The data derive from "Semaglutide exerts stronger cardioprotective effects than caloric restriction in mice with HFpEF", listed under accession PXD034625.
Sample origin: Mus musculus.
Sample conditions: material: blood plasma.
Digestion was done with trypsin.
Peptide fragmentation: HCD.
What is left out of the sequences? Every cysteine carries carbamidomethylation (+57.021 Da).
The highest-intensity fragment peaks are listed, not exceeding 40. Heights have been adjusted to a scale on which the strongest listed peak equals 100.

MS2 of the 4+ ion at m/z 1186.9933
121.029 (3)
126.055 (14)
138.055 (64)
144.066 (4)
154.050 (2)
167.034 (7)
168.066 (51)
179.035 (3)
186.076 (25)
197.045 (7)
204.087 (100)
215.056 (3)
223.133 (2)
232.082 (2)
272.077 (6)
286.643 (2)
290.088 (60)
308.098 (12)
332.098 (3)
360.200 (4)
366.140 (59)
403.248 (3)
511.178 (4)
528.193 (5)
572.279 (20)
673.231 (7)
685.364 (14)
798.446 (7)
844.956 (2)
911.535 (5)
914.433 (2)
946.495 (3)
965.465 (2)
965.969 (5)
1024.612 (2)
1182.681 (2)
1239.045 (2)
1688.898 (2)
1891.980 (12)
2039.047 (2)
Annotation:
360.200,y3 +QGR
572.279,y5 +PD
286.643,y5(2+)
685.364,y6 +L
798.446,y7 +I
911.535,y8 +L
1024.612,y9 +L
1182.681,y11 +SA
138.055,HexNAc fragment oxonium
144.066,HexNAc fragment oxonium
168.066,HexNAc-2H2O oxonium
186.076,HexNAc-H2O oxonium
204.087,HexNAc oxonium
290.088,NeuGc-H2O oxonium
308.098,NeuGc oxonium
366.140,HexHexNAc oxonium
528.193,Hex2HexNAc oxonium
844.956,Y0(2+)
946.495,Y1(2+)
1688.898,Y0
1891.980,Y1
Rank 1: YTGN(HexNAc5Hex6Fuc1NeuGc3)ASALLILPDQGR picked at isotope +1 (confidence 0.90)
Calculated monoisotopic mass: 4742.9320 Da | Explained intensity: 85% | Cleavages seen: 7 of 15 | Species: Mus musculus | Neutral mass: 4743.944 Da (M+1 peak) | Residues the ladder does not order: Y1-A5, S6-A7, P12-D13, Q14-R16